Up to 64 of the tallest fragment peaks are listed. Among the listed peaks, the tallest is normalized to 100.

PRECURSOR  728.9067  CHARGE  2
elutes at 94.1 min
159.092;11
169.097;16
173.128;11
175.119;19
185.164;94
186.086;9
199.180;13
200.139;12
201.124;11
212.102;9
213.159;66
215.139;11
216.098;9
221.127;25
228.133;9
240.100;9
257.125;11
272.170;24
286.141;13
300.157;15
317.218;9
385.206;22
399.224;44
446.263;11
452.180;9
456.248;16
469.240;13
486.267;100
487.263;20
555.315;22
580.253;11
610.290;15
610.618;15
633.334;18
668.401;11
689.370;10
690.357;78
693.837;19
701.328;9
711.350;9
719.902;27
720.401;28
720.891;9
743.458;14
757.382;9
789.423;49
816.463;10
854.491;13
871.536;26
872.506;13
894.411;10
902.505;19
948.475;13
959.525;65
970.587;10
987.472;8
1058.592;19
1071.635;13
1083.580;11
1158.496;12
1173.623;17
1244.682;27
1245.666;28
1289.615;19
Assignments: 486.27 y5, 633.33 y6 +F, 690.36 y7 +G, 789.42 y8 +V, 902.51 y9 +L, 959.53 y10 +G, 1058.59 y11 +V, 1173.62 y12 +D, 213.16 b2 +VI, 399.22 b4 +AD, 555.32 b6 +VG, 668.40 b7 +L, 469.24 y5-NH3, 185.16 a2, 719.90 parent-H2O^2+, 720.40 parent-NH3^2+, 212.10 int. PN, 286.14 int. ADV, 300.16 int. IAD, 385.21 int. DVGL
Leading candidate: VIADVGLVGFPNAGK
Posterior probability: 99%
Modifications: none
Chemical formula: C67H109N17O19
Theoretical neutral mass: 1455.8086 Da
Intensity explained: 55%
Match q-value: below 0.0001
Neutral mass: 1455.799 Da
Another precursor seems to contribute: QGAETVQALLEVAK/2 at m/z 728.90, with 186.09 b2, 257.13 b3, 317.22 y3, 446.26 y4, 970.59 y9, 1071.64 y10

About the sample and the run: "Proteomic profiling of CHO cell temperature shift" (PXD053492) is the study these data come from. Sample species: Cricetulus griseus. Sample conditions: strain: CHO-K1 (monoclonal antibody producing); material: cells; medium: SFM-II; treatment: temperature shift to 31 °C. Peptides were generated by digestion with trypsin. MS/MS on Orbitrap Eclipse, fragmentation by HCD.